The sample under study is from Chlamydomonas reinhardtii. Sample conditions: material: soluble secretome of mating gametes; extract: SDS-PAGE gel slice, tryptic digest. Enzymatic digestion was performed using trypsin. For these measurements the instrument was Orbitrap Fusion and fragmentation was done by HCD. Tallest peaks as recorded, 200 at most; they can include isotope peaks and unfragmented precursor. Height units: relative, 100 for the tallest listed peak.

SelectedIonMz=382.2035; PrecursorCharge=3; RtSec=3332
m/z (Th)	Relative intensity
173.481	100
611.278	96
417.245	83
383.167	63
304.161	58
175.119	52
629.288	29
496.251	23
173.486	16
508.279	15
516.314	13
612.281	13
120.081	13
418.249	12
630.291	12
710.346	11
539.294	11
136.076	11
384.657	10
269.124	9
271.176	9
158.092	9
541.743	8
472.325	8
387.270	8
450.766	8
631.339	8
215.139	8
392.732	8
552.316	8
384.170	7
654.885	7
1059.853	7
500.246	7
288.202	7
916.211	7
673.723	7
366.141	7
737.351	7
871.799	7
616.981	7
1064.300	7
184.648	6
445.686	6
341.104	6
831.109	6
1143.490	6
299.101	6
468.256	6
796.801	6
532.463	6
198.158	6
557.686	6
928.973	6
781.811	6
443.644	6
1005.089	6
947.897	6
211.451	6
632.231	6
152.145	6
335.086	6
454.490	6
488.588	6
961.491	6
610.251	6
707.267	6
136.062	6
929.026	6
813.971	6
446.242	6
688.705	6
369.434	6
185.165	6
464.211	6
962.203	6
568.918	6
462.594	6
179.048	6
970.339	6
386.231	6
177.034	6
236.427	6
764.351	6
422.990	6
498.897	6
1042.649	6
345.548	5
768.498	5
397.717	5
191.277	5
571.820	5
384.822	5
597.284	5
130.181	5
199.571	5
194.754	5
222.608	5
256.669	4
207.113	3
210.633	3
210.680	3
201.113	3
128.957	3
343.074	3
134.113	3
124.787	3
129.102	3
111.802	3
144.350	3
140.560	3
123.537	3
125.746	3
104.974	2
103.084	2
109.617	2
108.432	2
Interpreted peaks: 611.278 [b5-H2O]; 417.245 [y3]; 304.161 [y2]; 175.119 [y1]; 629.288 [b5]; 496.251 [b4-H2O]; 508.279 [y8++]; 516.314 [y4]; 612.281 [b5-H2O M+1]; 418.249 [y3 M+1]; 630.291 [b5 M+1]; 710.346 [b6-H2O]; 158.092 [y1-NH3]; 450.766 [y7++]; 631.339 [y5]; 500.246 [DRLD internal]
Putative peptide: EDRLDVLER
Estimated confidence: 99%
Theoretical neutral mass: 1143.5884 Da
Mass error: +0.2 ppm
Bond coverage: 7 of 8
Organism: Chlamydomonas reinhardtii
Measured neutral mass: 1143.589 Da
Order not shown by the fragments: R3-L4